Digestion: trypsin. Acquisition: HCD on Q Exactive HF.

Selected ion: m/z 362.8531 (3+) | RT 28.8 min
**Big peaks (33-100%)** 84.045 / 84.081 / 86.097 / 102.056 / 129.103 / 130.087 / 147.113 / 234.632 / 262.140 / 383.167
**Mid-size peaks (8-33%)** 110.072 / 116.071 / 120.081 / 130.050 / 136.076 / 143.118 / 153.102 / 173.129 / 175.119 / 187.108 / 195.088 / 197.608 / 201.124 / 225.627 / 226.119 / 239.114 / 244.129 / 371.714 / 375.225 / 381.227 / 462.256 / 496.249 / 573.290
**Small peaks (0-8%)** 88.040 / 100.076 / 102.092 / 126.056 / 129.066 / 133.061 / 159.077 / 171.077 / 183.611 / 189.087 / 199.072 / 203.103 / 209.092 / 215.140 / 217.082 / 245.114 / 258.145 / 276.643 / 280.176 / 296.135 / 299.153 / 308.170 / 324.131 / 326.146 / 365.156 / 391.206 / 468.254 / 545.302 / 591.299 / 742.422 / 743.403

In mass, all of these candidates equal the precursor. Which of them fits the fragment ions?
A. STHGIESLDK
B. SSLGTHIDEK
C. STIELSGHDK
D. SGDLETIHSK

STHGIESLDK, listed as A. A count of matched b and y ions gives 9 for A, 1 for B, 3 for C and 1 for D.

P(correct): 0.99
Fragment matches:
147.113 y1
262.140 y2
375.225 y3
462.256 y4
591.299 y5
189.087 b2
326.146 b3
383.167 b4
496.249 b5
129.103 y1-H2O
130.087 y1-NH3
244.129 y2-H2O
245.114 y2-NH3
573.290 y5-H2O
171.077 b2-H2O
365.156 b4-H2O
468.254 a5
173.129 internal SL-CO
195.088 internal HG
199.072 internal ES-H2O
201.124 internal SL
217.082 internal ES
239.114 internal TH
296.135 internal THG
308.170 internal HGI
84.045 imm. E-H2O
84.081 imm. K-NH3
86.097 imm. L/I
88.040 imm. D
102.056 imm. E
110.072 imm. H